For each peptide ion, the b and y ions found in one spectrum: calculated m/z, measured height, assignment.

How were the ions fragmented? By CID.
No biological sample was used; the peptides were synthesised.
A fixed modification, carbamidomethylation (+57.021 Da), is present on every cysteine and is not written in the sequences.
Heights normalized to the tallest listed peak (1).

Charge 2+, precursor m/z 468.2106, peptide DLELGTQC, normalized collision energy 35
179.048   0.25 <y1>
229.118   1.00 <b2>
307.107   0.15 <y2>
358.161   0.71 <b3>
408.155   0.13 <y3>
465.176   0.01 <y4>
528.266   0.12 <b5>
578.260   0.31 <y5>
629.314   0.14 <b6>
707.303   0.29 <y6>
757.373   0.20 <b7>
820.387   0.03 <y7>

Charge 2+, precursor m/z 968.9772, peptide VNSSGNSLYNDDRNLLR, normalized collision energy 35
288.203   0.02 <y2>
301.151   0.01 <b3>
388.183   0.01 <b4>
401.287   0.05 <y3>
445.204   0.01 <b5>
508.268   0.02 <y8 2+>
515.330   0.48 <y4>
559.247   0.04 <b6>
589.799   0.06 <y9 2+>
646.279   0.11 <b7>
646.341   0.11 <y10 2+>
671.431   1.00 <y5>
689.857   0.14 <y11 2+>
746.879   0.10 <y12 2+>
759.363   0.07 <b8>
768.837   0.43 <b14 2+>
775.390   0.08 <y13 2+>
786.458   0.69 <y6>
818.906   0.15 <y14 2+>
825.379   0.02 <b15 2+>
862.422   0.29 <y15 2+>
881.921   0.01 <b16 2+>
901.485   0.05 <y7>
919.443   0.08 <y16 2+>
922.427   0.07 <b9>
1015.528   0.02 <y8>
1036.469   0.04 <b10>
1151.496   0.22 <b11>
1178.591   0.03 <y9>
1266.523   0.22 <b12>
1291.675   0.02 <y10>
1378.707   0.02 <y11>
1422.624   0.08 <b13>
1492.750   0.01 <y12>
1536.667   0.05 <b14>
1549.772   0.01 <y13>
1649.751   0.07 <b15>
1723.836   0.01 <y15>
1762.835   0.29 <b16>

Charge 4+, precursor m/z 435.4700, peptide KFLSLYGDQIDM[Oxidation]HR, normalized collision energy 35
156.593   0.01 <y2 2+>
175.119   0.07 <y1>
192.085   0.01 <y4 3+>
195.131   0.01 <b3 2+>
230.110   0.02 <y3 2+>
238.647   0.05 <b4 2+>
272.466   0.02 <y6 3+>
276.171   0.01 <b2>
287.624   0.01 <y4 2+>
295.189   0.02 <b5 2+>
310.808   0.01 <y7 3+>
312.178   0.02 <y2>
329.815   0.12 <y8 3+>
344.166   0.05 <y5 2+>
376.721   0.16 <b6 2+>
384.170   1.00 <y9 3+>
389.255   0.03 <b3>
405.231   0.04 <b7 2+>
408.195   0.08 <y6 2+>
421.864   0.13 <y10 3+>
450.875   0.02 <y11 3+>
459.213   0.06 <y3>
462.745   0.03 <b8 2+>
465.709   0.08 <y7 2+>
476.287   0.17 <b4>
488.570   0.01 <y12 3+>
522.254   0.01 <b13 3+>
537.593   0.02 <y13 3+>
574.240   0.03 <y4>
575.751   0.74 <y9 2+>
583.316   0.01 <b10 2+>
589.371   0.61 <b5>
632.293   0.03 <y10 2+>
640.830   0.01 <b11 2+>
675.809   0.01 <y11 2+>
687.324   0.02 <y5>
714.347   0.01 <b12 2+>
732.351   0.01 <y12 2+>
752.434   0.03 <b6>
809.456   0.01 <b7>
815.383   0.01 <y6>
924.483   0.01 <b8>
930.410   0.01 <y7>
1052.541   0.01 <b9>

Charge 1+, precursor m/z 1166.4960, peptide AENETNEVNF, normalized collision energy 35
379.198   0.01 <y3>
444.173   0.06 <b4>
508.240   0.01 <y4>
545.220   0.04 <b5>
622.283   0.07 <y5>
659.263   0.08 <b6>
723.331   0.09 <y6>
788.306   0.40 <b7>
852.373   0.48 <y7>
887.374   1.00 <b8>
966.416   0.25 <y8>
1001.417   0.49 <b9>
1095.459   0.01 <y9>

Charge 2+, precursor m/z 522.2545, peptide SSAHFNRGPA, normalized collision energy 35
175.071   0.01 <b2>
187.108   0.04 <y2>
244.129   0.04 <y3>
246.108   0.01 <b3>
322.643   0.01 <b6 2+>
331.174   0.01 <y6 2+>
383.167   0.24 <b4>
399.704   1.00 <y7 2+>
400.230   1.00 <y4>
429.204   0.07 <b8 2+>
435.222   0.38 <y8 2+>
477.731   0.19 <b9 2+>
478.738   0.13 <y9 2+>
514.273   0.49 <y5>
530.236   0.08 <b5>
644.279   0.04 <b6>
661.342   0.71 <y6>
798.401   0.13 <y7>
800.380   0.07 <b7>
857.401   0.07 <b8>
869.438   0.03 <y8>
954.454   0.01 <b9>
956.470   0.01 <y9>

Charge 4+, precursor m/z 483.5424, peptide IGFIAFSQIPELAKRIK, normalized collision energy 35
147.113   0.02 <y1>
171.113   0.07 <b2>
205.815   0.01 <y5 3+>
260.197   0.03 <y2>
286.524   0.03 <y7 3+>
308.219   0.01 <y5 2+>
318.181   0.11 <b3>
318.875   0.10 <y8 3+>
356.569   0.06 <y9 3+>
364.761   0.08 <y6 2+>
399.256   0.18 <y10 3+>
416.298   0.22 <y3>
428.266   0.97 <y11 3+>
429.282   0.07 <y7 2+>
431.265   0.17 <b4>
477.289   0.11 <y12 3+>
477.808   0.27 <y8 2+>
500.968   0.13 <y13 3+>
502.302   0.42 <b5>
534.350   0.65 <y9 2+>
544.393   0.03 <y4>
587.686   0.26 <y15 3+>
595.686   0.06 <b16 3+>
598.380   1.00 <y10 2+>
615.430   0.03 <y5>
641.896   0.90 <y11 2+>
649.371   0.43 <b6>
715.430   0.19 <y12 2+>
728.514   0.03 <y6>
736.403   0.04 <b7>
750.948   0.09 <y13 2+>
807.490   0.01 <y14 2+>
836.483   0.01 <b15 2+>
864.461   0.22 <b8>
909.535   0.01 <y16 2+>
954.609   0.01 <y8>
977.545   0.01 <b9>
1203.641   0.01 <b11>

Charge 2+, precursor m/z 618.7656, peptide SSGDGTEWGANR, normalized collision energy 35
175.071   0.01 <b2>
175.119   0.01 <y1>
232.093   0.01 <b3>
289.162   0.15 <y2>
347.120   0.17 <b4>
360.199   0.12 <y3>
404.141   0.04 <b5>
417.199   0.92 <y7 2+>
417.220   0.92 <y4>
445.709   0.03 <y8 2+>
503.223   0.03 <y9 2+>
505.189   0.10 <b6>
531.734   0.61 <y10 2+>
575.250   0.11 <y11 2+>
603.300   1.00 <y5>
634.231   0.13 <b7>
732.342   0.60 <y6>
820.311   0.22 <b8>
833.390   0.21 <y7>
877.332   0.05 <b9>
890.411   0.43 <y8>
948.369   0.08 <b10>
1005.438   0.09 <y9>
1062.412   0.18 <b11>
1062.460   0.18 <y10>
1149.492   0.01 <y11>

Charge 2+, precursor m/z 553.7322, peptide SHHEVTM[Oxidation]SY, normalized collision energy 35
182.081   0.06 <y1>
225.098   0.10 <b2>
269.113   0.22 <y2>
295.638   0.01 <b5 2+>
362.157   0.03 <b3>
416.149   0.09 <y3>
419.679   0.18 <b7 2+>
441.687   0.01 <y7 2+>
463.195   1.00 <b8 2+>
491.200   0.12 <b4>
517.196   0.37 <y4>
590.268   0.36 <b5>
616.265   0.03 <y5>
691.316   0.12 <b6>
745.307   0.02 <y6>
838.351   0.24 <b7>
882.366   0.06 <y7>
925.383   0.04 <b8>

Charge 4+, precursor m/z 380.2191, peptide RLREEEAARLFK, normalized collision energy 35
142.769   0.01 <b3 3+>
147.113   0.03 <y1>
188.460   0.01 <y4 3+>
204.136   0.01 <y3 2+>
212.139   0.01 <y5 3+>
213.650   0.03 <b3 2+>
270.192   0.02 <b2>
271.812   0.01 <b6 3+>
278.172   0.03 <b4 2+>
282.187   0.01 <y4 2+>
294.181   0.01 <y2>
295.491   0.01 <b7 3+>
317.705   0.01 <y5 2+>
319.170   0.01 <b8 3+>
321.847   0.01 <y8 3+>
342.693   0.08 <b5 2+>
353.224   0.10 <y6 2+>
371.204   0.37 <b9 3+>
407.214   0.15 <b6 2+>
407.265   0.15 <y3>
408.898   0.32 <b10 3+>
416.895   0.01 <y10 3+>
417.745   0.02 <y7 2+>
426.294   0.01 <b3>
454.589   0.03 <y11 3+>
457.921   1.00 <b11 3+>
478.251   0.06 <b8 2+>
482.267   0.01 <y8 2+>
546.788   0.02 <y9 2+>
555.336   0.01 <b4>
556.302   0.01 <b9 2+>
563.366   0.01 <y4>
612.844   0.01 <b10 2+>
634.404   0.01 <y5>
681.380   0.01 <y11 2+>
684.379   0.01 <b5>
705.441   0.01 <y6>
813.421   0.01 <b6>
834.483   0.01 <y7>
884.458   0.01 <b7>
955.496   0.01 <b8>

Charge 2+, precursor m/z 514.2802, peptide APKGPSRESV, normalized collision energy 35
169.097   0.03 <b2>
205.118   0.01 <y2>
226.137   0.08 <b5 2+>
289.151   0.01 <y5 2+>
297.192   0.08 <b3>
334.161   0.01 <y3>
337.677   0.01 <y6 2+>
347.703   0.01 <b7 2+>
354.214   0.06 <b4>
366.188   0.01 <y7 2+>
412.225   0.04 <b8 2+>
430.235   1.00 <y8 2+>
451.266   0.01 <b5>
455.741   0.06 <b9 2+>
478.762   0.35 <y9 2+>
490.262   0.01 <y4>
538.298   0.01 <b6>
577.294   0.01 <y5>
674.347   0.16 <y6>
694.399   0.01 <b7>
731.368   0.55 <y7>
823.442   0.01 <b8>
859.463   0.09 <y8>
910.474   0.01 <b9>
956.516   0.01 <y9>

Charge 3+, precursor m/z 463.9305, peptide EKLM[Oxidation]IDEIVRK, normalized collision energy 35
129.576   0.01 <b2 2+>
147.113   0.02 <y1>
152.111   0.01 <y2 2+>
186.118   0.01 <b3 2+>
201.645   0.01 <y3 2+>
258.145   0.32 <b2>
258.187   0.32 <y4 2+>
303.214   0.04 <y2>
322.708   0.40 <y5 2+>
371.229   0.03 <b3>
380.222   0.07 <y6 2+>
402.282   0.22 <y3>
436.764   1.00 <y7 2+>
438.213   0.02 <b7 2+>
510.281   0.10 <y8 2+>
515.366   0.09 <y4>
518.264   0.01 <b4>
544.289   0.01 <b9 2+>
566.823   0.33 <y9 2+>
622.339   0.10 <b10 2+>
631.348   0.06 <b5>
644.409   0.09 <y5>
746.375   0.06 <b6>
759.436   0.02 <y6>
872.520   0.01 <y7>
875.418   0.04 <b7>
988.502   0.01 <b8>

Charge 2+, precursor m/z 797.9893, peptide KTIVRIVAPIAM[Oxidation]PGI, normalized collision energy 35
230.150   0.01 <b2>
286.176   0.29 <y3>
343.234   0.01 <b3>
433.212   0.09 <y4>
441.300   0.01 <b8 2+>
442.302   0.01 <b4>
489.827   0.01 <b9 2+>
504.249   0.02 <y5>
546.369   0.01 <b10 2+>
577.342   0.01 <y11 2+>
581.887   0.08 <b11 2+>
598.404   0.07 <b5>
617.333   0.01 <y6>
626.876   0.01 <y12 2+>
655.405   0.74 <b12 2+>
683.418   0.03 <y13 2+>
703.931   0.05 <b13 2+>
711.488   0.07 <b6>
714.385   0.67 <y7>
732.442   0.20 <b14 2+>
785.423   0.27 <y8>
810.556   0.45 <b7>
881.593   1.00 <b8>
884.491   0.03 <y9>
978.646   0.03 <b9>
997.575   0.02 <y10>
1091.730   0.25 <b10>
1153.676   0.04 <y11>
1162.767   0.25 <b11>
1252.745   0.02 <y12>
1309.802   0.76 <b12>
1365.829   0.02 <y13>
1466.876   0.02 <y14>

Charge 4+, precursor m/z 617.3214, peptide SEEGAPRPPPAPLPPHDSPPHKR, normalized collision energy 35
175.119   0.01 <y1>
212.131   0.01 <y5 3+>
217.082   0.08 <b2>
241.142   0.01 <y6 3+>
269.166   0.01 <y4 2+>
279.484   0.01 <y7 3+>
303.214   0.01 <y2>
325.170   0.01 <y8 3+>
346.124   0.04 <b3>
357.521   0.01 <y9 3+>
361.209   0.01 <y6 2+>
364.172   0.01 <b7 2+>
389.872   0.02 <y10 3+>
403.146   0.01 <b4>
412.698   0.01 <b8 2+>
427.567   0.01 <y11 3+>
440.273   0.01 <y3>
461.225   0.03 <b9 2+>
474.183   0.07 <b5>
483.597   0.01 <y13 3+>
487.252   0.01 <y8 2+>
509.751   0.04 <b10 2+>
535.778   0.04 <y9 2+>
544.283   0.02 <b16 3+>
545.270   0.09 <b11 2+>
548.299   0.02 <y15 3+>
571.236   0.01 <b6>
580.650   0.10 <y16 3+>
582.625   0.03 <b17 3+>
584.305   0.13 <y10 2+>
632.683   0.01 <y17 3+>
634.378   0.04 <y5>
643.987   0.02 <b19 3+>
650.338   0.02 <b13 2+>
665.034   0.64 <y18 3+>
676.338   0.01 <b20 3+>
688.713   0.02 <y19 3+>
689.373   0.14 <y12 2+>
698.865   0.01 <b14 2+>
721.410   0.02 <y6>
724.891   0.02 <y13 2+>
727.337   0.04 <b7>
747.391   0.02 <b15 2+>
750.735   1.00 <y21 3+>
773.418   0.04 <y14 2+>
793.749   0.02 <y22 3+>
815.920   0.01 <b16 2+>
824.390   0.01 <b8>
836.437   0.01 <y7>
870.471   0.02 <y16 2+>
873.434   0.02 <b17 2+>
921.442   0.01 <b9>
948.521   0.01 <y17 2+>
965.476   0.01 <b19 2+>
973.496   0.01 <y8>
1014.003   0.01 <b20 2+>
1018.495   0.01 <b10>
1032.566   0.01 <y19 2+>
1070.549   0.01 <y9>
1089.532   0.02 <b11>
1167.602   0.01 <y10>
1299.669   0.01 <b13>
1396.722   0.01 <b14>